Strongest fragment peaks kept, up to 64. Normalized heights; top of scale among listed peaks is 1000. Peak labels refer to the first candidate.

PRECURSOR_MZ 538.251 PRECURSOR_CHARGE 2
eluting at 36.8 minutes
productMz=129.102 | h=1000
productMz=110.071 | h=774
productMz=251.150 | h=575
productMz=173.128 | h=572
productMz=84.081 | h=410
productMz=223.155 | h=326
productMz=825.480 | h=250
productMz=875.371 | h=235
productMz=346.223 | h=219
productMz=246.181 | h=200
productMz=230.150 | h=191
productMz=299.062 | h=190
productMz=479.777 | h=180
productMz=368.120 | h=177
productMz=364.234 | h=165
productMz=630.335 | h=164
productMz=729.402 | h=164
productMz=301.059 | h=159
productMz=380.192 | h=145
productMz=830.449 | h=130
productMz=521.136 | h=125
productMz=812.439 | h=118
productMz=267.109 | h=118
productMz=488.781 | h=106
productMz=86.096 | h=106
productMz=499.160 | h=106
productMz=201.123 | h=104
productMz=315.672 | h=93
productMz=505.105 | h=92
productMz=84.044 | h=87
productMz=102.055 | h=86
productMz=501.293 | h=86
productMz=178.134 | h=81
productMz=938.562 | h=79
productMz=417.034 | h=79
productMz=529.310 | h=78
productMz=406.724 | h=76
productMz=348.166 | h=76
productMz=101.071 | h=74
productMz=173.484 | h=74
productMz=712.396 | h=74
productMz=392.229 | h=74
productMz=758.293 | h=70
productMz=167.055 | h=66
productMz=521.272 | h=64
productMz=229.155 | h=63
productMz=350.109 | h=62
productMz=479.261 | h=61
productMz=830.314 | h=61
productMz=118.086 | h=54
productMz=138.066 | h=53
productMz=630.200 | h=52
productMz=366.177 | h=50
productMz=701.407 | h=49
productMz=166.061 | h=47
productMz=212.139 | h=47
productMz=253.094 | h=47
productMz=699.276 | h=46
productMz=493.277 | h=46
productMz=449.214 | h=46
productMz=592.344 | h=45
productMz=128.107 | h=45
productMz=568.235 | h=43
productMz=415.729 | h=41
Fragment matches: 118.086 (y1 +V) | 246.181 (y2 +K) | 875.371 (y7) | 201.123 (b2 +TV) | 568.235 (b5 +DDH) | 699.276 (b6 +M) | 830.314 (b7 +M) | 229.155 (y2-NH3) | 173.128 (a2) | 368.120 (internal-DDH) | 499.160 (internal-DDHM) | 84.081 (Imm-K-NH3) | 110.071 (Imm-H)
Interpretation: TVDDHMMKV
Confidence in the match: near certain, 99%
Chemical formula: C44H74N12O15S2
Intensity explained: 30%
Cleavages seen: 5 of 8
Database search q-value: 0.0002
Protein match: DBIRD complex subunit ZNF326 (ZNF326, Q5BKZ1)
Protein positions: 394-402
Taxon: Homo sapiens
Neutral mass: 1074.487 Da
Residues whose order the peaks leave open: T1-V2, D3-H5
Likely co-fragmented peptide: HLIHEVTKV, charge 2, m/z 538.32; its peaks: 251.150 (b2) | 364.234 (b3) | 501.293 (b4) | 630.335 (b5) | 712.396 (y6) | 729.402 (b6) | 825.480 (y7) | 830.449 (b7) | 938.562 (y8)

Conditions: The sample analysed here came from Homo sapiens. Recorded for this sample: run type: fraction series; strain: SK-N-MC expressing HLA-A*02:01; material: cells; health: Ewing sarcoma; treatment: interferon gamma; dose: 100 IU/mL; time: 24 h; extract: HLA class I peptides (bb7.2 immunoprecipitation); fraction: 5. Peptides analyzed as is, no protease digest. Tandem mass spectra were obtained on Orbitrap Fusion by means of HCD fragmentation.